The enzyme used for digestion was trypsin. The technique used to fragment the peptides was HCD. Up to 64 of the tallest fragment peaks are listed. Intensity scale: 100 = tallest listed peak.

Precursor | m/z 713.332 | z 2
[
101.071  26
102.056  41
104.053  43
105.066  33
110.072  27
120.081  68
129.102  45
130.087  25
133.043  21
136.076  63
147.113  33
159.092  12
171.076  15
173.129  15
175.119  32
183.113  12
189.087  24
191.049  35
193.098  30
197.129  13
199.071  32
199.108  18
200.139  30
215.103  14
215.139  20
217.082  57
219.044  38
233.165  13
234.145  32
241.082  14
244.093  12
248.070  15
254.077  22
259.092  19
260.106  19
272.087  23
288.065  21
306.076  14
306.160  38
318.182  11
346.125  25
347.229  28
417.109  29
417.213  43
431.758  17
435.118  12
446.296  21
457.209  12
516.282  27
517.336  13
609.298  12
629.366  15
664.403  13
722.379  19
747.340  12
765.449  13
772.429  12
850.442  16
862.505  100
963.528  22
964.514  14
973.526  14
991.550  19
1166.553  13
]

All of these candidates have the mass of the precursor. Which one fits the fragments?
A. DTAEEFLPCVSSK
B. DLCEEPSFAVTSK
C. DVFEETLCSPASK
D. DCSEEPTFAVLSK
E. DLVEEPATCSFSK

Candidate D. Matched b and y fragment ions: 3 for A, 2 for B, 3 for C, 13 for D and 2 for E.

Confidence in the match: 99%
Annotated peaks: 862.505 y8, 120.081 imm F, 129.102 y1-H2O, 417.213 PTFA internal, 102.056 imm E, 219.044 b2, 191.049 a2, 147.113 y1, 234.145 y2, 417.109 b4-H2O, 347.229 y3, 516.282 PTFAV internal, 346.125 SEE internal, 130.087 y1-NH3, 288.065 b3-H2O, 446.296 y4, 991.550 y9, 431.758 y8++, 629.366 PTFAVL internal, 973.526 y9-H2O, 306.076 b3, 765.449 y7, 664.403 y6, 517.336 y5, 435.118 b4, 318.182 FAV internal